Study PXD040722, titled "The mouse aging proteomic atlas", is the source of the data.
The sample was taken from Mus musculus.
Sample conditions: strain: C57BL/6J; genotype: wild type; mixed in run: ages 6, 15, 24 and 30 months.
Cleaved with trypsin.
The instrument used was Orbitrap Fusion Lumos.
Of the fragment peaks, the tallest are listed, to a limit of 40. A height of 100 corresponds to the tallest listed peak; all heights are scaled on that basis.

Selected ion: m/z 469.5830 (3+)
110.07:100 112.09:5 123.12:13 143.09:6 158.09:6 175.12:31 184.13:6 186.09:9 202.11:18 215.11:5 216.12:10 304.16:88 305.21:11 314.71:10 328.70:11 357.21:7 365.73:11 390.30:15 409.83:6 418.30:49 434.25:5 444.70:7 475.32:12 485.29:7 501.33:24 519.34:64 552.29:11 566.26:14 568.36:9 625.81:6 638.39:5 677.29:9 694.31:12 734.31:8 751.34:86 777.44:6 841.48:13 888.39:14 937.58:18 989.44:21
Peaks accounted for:
y1 +R: 175.12
y2 +E: 304.16
y4 +FD: 566.26
y5 +Q: 694.31
y6 +G: 751.34
y7 +H: 888.39
y7++: 444.70
y8 +T: 989.44
b1 +(tmtpro)-I: 418.30
b2 +T: 519.34
b3++ +H: 328.70
b4++ +G: 357.21
b5 +Q: 841.48
b7++ +FD: 552.29
y1-NH3: 158.09
y5-NH3: 677.29
y6-NH3: 734.31
b2-H2O: 501.33
b3-H2O: 638.39
a1: 390.30
internal GQ: 186.09
immonium H: 110.07
immonium R-NH3: 112.09
tag ion: 305.21
Sequences that fit:
1. (tmtpro)-ITHGQFDER | very high
Calculated mass: 1405.7275 Da
Protein: Creatine kinase S-type, mitochondrial (Ckmt2, Q6P8J7)
Location: 150-158
Protein's organism: Mus musculus
Observed mass: 1405.727 Da